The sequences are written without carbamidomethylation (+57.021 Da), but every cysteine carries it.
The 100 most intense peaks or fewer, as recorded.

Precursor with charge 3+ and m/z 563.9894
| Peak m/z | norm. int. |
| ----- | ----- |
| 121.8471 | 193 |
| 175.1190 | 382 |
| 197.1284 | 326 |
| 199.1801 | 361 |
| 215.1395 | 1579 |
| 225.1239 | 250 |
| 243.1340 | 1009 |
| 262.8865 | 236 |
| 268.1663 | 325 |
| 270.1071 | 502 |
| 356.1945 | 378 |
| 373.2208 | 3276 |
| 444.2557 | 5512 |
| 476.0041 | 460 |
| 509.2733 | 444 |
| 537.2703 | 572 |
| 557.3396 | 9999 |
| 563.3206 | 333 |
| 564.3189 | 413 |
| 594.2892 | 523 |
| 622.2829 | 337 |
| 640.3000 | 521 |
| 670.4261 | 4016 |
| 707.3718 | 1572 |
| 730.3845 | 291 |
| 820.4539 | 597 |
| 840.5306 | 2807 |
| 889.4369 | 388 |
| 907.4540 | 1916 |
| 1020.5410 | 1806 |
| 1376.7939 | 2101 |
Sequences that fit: {"ELAPGDGPIGLILAPTR": "high"}
Modified residues: none | Theoretical neutral mass: 1688.9461 Da | Cleavages seen: 10 of 16 | Neutral mass: 1688.946 Da | Order not fixed by the main ion series: E1-L2, P4-G7, P8-I9, P15-T16
Matched peaks: 557.3396 -> y5+, 444.2557 -> y4+, 670.4261 -> y6+, 373.2208 -> y3+, 840.5306 -> y8+, 1376.7939 -> y14+, 907.4540 -> b10+, 1020.5410 -> b11+, 215.1395 -> a2+, 243.1340 -> b2+, 537.2703 -> int. PGDGPI, 640.3000 -> b7+, 270.1071 -> int. PGD, 889.4369 -> b10-H2O+, 175.1190 -> y1+, 356.1945 -> y3-NH3+, 622.2829 -> b7-H2O+, 268.1663 -> int. GPI, 225.1239 -> b2-H2O+

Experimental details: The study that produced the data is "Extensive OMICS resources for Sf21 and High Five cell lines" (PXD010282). The study covers Spodoptera frugiperda and Trichoplusia ni. Experimental condition: strain: High Five; material: cells; extract: tryptic peptides, high pH reversed-phase prefractionated; method: MaxQuant Andromeda peak list, HCD FTMS. Cleaved with trypsin. Charge deconvolution was applied to those fragments whose charge was readable.